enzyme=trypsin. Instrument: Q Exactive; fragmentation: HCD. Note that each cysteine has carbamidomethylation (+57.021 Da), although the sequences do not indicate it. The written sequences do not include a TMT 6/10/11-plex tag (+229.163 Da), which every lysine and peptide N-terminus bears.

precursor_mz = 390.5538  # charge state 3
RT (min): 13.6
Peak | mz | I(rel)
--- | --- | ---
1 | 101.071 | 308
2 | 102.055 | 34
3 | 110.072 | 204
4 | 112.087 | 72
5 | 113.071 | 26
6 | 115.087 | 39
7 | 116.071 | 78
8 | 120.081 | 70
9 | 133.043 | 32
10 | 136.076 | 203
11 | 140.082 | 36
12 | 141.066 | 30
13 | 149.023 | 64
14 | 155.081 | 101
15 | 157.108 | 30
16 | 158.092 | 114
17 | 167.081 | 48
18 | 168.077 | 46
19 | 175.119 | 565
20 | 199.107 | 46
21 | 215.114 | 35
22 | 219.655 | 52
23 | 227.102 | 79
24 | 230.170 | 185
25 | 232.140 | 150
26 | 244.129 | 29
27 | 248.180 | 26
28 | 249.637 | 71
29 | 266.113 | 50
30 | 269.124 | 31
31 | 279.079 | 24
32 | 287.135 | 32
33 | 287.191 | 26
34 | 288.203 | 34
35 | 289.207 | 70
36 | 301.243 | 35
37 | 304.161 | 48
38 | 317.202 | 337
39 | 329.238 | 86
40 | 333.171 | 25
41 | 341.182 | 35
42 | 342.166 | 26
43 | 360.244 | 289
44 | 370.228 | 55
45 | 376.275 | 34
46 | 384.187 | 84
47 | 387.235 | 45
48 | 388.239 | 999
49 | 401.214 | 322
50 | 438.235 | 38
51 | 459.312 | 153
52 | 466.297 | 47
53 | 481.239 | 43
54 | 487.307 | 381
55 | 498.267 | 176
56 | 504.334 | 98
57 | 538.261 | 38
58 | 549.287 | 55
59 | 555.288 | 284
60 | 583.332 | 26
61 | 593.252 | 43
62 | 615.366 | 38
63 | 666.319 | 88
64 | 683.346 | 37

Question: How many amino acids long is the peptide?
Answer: The peptide has 9 residues.

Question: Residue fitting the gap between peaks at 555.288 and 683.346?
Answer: The gap is 128.058, which matches glutamine (Q), residue mass 128.059.

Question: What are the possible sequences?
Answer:
1. SAVQGPPER (prob. 99%)

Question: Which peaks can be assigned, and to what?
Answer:
175.12: y1+
304.16: y2+
401.21: y3+
498.27: y4+
249.64: y4++
555.29: y5+
683.35: y6+
317.20: b1+
388.24: b2+
487.31: b3+
615.37: b4+
157.11: y1-H2O+
158.09: y1-NH3+
287.14: y2-NH3+
384.19: y3-NH3+
481.24: y4-NH3+
538.26: y5-NH3+
666.32: y6-NH3+
333.17: y6-H2O++
370.23: b2-H2O+
289.21: a1+
360.24: a2+
459.31: a3+
155.08: int GP
199.11: int PE-CO
227.10: int PE
101.07: Q immonium
102.06: E immonium
112.09: R-NH3 immonium
230.17: tag ion